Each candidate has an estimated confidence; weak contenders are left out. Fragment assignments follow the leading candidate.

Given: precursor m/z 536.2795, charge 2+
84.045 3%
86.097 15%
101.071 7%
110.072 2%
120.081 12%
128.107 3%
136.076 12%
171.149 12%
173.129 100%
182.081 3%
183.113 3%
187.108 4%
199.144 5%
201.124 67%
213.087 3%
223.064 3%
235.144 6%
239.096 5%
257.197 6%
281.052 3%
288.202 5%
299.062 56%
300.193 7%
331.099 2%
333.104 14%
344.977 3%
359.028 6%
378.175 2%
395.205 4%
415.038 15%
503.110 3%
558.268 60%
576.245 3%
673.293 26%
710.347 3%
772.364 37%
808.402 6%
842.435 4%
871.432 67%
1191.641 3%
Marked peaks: {"a2": 173.129, "y7": 871.432, "b2": 201.124, "y4": 558.268, "y6": 772.364, "y5": 673.293, "int. VV-CO": 171.149, "immonium Y": 136.076, "b3": 300.193, "int. VV": 199.144, "y3": 395.205, "b2-H2O": 183.113, "y1": 182.081, "y3-NH3": 378.175}
Best candidate: TVVVDYRGY [0.99]
Modified residues: none
Elemental formula: C49H74N12O15
Calculated mass: 1070.5397 Da
Error: +4.5 ppm
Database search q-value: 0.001
Protein's organism: Homo sapiens

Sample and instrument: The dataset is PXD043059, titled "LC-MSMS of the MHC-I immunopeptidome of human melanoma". The origin of the sample is Homo sapiens. Conditions of this sample: extract: MHC class I immunoprecipitated peptides. The peptides went into the measurement without being digested by a protease. The instrument used was orbitrap.